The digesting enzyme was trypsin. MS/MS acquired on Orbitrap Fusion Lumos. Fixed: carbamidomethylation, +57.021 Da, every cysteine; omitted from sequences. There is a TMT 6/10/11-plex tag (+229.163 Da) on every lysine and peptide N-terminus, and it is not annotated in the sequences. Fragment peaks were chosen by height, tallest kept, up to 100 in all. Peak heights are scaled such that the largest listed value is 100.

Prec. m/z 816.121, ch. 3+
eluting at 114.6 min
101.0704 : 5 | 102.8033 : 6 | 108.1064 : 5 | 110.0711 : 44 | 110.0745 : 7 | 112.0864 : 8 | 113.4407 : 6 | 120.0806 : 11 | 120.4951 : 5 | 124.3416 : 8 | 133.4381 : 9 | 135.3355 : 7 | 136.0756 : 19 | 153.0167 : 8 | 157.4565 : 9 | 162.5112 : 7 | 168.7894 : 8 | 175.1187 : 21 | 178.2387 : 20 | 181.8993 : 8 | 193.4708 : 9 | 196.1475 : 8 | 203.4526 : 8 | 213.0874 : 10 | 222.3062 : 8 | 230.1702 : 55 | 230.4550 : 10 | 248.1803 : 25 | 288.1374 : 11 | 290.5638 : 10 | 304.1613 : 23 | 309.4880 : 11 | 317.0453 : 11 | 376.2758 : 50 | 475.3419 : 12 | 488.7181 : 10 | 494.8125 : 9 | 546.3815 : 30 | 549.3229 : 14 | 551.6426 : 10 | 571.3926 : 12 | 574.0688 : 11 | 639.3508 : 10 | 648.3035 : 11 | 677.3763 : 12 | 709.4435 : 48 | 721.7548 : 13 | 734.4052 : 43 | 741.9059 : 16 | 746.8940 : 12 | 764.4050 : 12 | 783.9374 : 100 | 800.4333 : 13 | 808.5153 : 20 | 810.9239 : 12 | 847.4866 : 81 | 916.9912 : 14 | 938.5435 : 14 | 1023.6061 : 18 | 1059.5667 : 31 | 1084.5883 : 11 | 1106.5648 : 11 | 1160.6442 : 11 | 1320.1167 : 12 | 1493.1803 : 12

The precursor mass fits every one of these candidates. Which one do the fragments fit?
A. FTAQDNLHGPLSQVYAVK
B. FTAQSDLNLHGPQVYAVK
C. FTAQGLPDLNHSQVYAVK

Option: C; peptide: FTAQGLPDLNHSQVYAVK.

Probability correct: 99%
Matched peaks: imm Q 101.07 | imm H 110.07 | imm F 120.08 | imm Y 136.08 | int. PD 213.09 | cleaved tag 230.17 | y1 376.28 | y2 475.34 | y3 546.38 | b3 549.32 | b4 677.38 | y4 709.44 | b5 734.41 | b12-H2O²⁺ 746.89 | y12²⁺ 800.43 | y5 808.52 | b13-H2O²⁺ 810.92 | b6 847.49 | y7 1023.61 | b8 1059.57 | y8 1160.64